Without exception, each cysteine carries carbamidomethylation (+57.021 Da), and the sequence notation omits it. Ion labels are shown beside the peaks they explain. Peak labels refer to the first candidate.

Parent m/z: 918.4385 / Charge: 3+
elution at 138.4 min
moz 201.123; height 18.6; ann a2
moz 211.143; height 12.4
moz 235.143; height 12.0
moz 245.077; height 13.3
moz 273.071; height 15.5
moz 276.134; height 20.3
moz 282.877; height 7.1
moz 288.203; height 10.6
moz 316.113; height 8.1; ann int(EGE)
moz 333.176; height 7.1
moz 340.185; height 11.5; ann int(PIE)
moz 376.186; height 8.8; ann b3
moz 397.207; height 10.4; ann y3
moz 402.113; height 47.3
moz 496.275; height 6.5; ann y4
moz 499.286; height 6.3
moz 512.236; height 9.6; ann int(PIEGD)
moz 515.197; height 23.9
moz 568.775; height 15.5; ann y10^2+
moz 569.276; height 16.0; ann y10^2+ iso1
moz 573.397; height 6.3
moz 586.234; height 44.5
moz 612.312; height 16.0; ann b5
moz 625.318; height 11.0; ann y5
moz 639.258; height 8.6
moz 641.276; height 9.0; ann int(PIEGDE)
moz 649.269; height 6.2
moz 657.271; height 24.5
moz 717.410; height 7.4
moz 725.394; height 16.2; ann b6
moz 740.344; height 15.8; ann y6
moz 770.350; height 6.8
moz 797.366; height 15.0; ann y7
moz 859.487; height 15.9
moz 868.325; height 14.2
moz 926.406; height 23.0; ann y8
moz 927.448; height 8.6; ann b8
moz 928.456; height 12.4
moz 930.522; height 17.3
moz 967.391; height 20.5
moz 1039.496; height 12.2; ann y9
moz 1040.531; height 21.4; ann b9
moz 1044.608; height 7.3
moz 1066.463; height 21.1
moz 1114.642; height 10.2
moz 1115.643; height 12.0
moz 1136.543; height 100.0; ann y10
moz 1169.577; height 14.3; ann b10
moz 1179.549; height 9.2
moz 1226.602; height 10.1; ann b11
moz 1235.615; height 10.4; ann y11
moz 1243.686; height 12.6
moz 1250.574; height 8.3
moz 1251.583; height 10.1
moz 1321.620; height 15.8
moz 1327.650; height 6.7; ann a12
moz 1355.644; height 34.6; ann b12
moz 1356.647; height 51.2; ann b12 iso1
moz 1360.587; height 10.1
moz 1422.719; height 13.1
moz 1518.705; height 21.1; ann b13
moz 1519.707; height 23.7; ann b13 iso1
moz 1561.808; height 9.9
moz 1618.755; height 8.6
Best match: DIFVHISDIEGEYVPIEGDEVSYK
Probability: 0.90
Other candidates: none in contention
PTMs: none | Chemical formula: C125H185N27O43 | Calculated monoisotopic mass: 2752.3120 Da | Precursor mass error: -6.6 ppm | Matched intensity: 51% | Backbone bonds with an ion: 17 of 23 | Protein: Calcium regulated heat stable protein 1 (carhsp1, A0A671XST8) | Protein positions: 102-125 | Organism: Sparus aurata | Measured neutral mass: 2752.294 Da | Order taken from the database: D1-F3, V4-H5, S7-D8, S22-K24

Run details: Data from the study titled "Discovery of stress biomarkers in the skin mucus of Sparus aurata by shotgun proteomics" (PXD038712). This one is from Sparus aurata. Conditions of this sample: material: skin mucus; treatment: hypoxia. Peptides were generated by digestion with trypsin. The experiment used Q Exactive as its mass spectrometer.